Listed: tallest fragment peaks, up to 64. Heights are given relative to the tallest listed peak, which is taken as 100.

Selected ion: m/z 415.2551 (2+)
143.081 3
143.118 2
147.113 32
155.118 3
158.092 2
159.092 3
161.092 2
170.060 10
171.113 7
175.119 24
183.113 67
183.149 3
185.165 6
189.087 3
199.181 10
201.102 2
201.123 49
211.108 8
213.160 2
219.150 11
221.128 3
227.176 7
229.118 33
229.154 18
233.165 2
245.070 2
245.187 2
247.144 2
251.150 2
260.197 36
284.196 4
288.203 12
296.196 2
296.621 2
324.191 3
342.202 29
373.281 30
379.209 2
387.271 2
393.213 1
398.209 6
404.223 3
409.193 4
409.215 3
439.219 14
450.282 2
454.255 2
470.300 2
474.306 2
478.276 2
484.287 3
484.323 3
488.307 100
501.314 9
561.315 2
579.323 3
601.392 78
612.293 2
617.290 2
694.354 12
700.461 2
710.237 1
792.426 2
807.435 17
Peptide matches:
#1 EVIDLLK (85%)
#2 EVLDILK (10%)
I/L variants: identical fragment masses.
PTMs: none
Formula: C38H68N8O12
Precursor mass error: -0.0 ppm
Matched intensity: 62%
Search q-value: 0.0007
Precursor neutral mass: 828.496 Da
Peak identities (best match):
147.113,y1
185.165,int VI-28
199.181,int LL-28
201.123,a2
211.108,b2-18
213.160,int VI
227.176,int LL
229.118,b2
260.197,y2
324.191,b3-18
342.202,b3
373.281,y3
439.219,b4-18
470.300,y4-18
488.307,y4
601.392,y5
700.461,y6

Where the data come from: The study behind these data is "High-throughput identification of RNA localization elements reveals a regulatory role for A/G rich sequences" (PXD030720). Derived from Mus musculus. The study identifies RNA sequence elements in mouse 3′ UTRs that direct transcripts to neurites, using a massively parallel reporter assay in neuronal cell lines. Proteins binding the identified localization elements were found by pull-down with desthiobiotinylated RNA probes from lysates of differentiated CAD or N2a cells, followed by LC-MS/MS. Digested with trypsin. Acquired on Q Exactive HF. Fragment m/z values are singly charged equivalents where a charge could be assigned, and as recorded otherwise.